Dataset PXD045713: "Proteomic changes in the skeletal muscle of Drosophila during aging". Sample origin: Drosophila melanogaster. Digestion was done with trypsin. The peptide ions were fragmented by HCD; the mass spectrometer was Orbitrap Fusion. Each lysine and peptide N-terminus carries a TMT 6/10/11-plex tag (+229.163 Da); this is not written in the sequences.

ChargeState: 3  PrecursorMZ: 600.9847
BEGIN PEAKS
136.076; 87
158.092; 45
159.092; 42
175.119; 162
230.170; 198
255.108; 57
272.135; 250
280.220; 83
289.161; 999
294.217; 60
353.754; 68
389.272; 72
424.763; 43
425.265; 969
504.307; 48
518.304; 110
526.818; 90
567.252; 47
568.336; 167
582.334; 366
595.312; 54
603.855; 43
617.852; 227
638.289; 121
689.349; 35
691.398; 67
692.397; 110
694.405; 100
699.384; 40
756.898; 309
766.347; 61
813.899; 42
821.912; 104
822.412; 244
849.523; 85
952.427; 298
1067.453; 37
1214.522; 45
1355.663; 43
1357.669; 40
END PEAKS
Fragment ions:
175.12	y1
289.16	y2
567.25	y4
638.29	y5
766.35	y6
952.43	y7
1067.45	y8
1214.52	y9
294.22	b1^2
849.52	b3
425.27	b3^2
518.30	b4^2
582.33	b5^2
617.85	b6^2
699.38	b7^2
756.90	b8^2
158.09	y1-NH3
272.14	y2-NH3
595.31	precursor-NH3^3
136.08	Imm-Y
159.09	Imm-W
230.17	cleaved tag
Proposed peptides:
1. KFDWQAYDNR (0.99)
Precursor mass error: -2.1 ppm
Intensity explained: 76%
Cleavages seen: 9 of 9
Order not shown by the fragments: none